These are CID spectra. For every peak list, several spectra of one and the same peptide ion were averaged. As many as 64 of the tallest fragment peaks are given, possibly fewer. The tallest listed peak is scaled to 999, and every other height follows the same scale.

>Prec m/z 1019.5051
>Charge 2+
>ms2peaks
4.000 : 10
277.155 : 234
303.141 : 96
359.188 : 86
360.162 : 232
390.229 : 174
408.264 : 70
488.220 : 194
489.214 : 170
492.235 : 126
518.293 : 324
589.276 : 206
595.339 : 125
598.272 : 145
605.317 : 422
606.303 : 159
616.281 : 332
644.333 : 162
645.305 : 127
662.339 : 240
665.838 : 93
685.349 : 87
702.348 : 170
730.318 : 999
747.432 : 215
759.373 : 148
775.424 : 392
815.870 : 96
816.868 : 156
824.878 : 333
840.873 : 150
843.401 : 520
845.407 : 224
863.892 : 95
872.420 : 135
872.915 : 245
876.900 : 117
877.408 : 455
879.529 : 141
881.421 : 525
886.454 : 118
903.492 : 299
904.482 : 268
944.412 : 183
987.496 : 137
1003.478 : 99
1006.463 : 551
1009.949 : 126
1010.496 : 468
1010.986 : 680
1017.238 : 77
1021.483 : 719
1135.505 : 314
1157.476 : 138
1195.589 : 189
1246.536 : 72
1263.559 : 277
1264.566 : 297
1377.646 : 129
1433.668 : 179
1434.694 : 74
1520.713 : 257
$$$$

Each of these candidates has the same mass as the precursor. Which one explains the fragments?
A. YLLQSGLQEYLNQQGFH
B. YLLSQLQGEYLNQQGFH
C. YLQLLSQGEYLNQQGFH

A. Tally of matched b and y ions: 21 for A, 16 for B and 14 for C.

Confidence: 0.99
What each peak is: 730.318 (y6), 1010.986 (precursor-NH3^2+), 1006.463 (y8), 881.421 (y15^2+), 843.401 (y7), 1010.496 (precursor-H2O^2+), 605.317 (b5), 775.424 (b7), 824.878 (y14^2+), 616.281 (y5), 518.293 (b4), 1135.505 (y9), 903.492 (b8), 1264.566 (y10 isotope), 1263.559 (y10), 904.482 (b8 isotope), 1520.713 (y13), 872.915 (y15-NH3^2+), 662.339 (b6), 277.155 (b2), 360.162 (y3), 747.432 (a7), 488.220 (y4), 1195.589 (b10), 1433.668 (y12), 390.229 (b3), 644.333 (b6-H2O), 872.420 (y15-H2O^2+), 886.454 (b8-NH3), 303.141 (y2), 815.870 (y14-H2O^2+), 1434.694 (y12 isotope), 1246.536 (y10-NH3)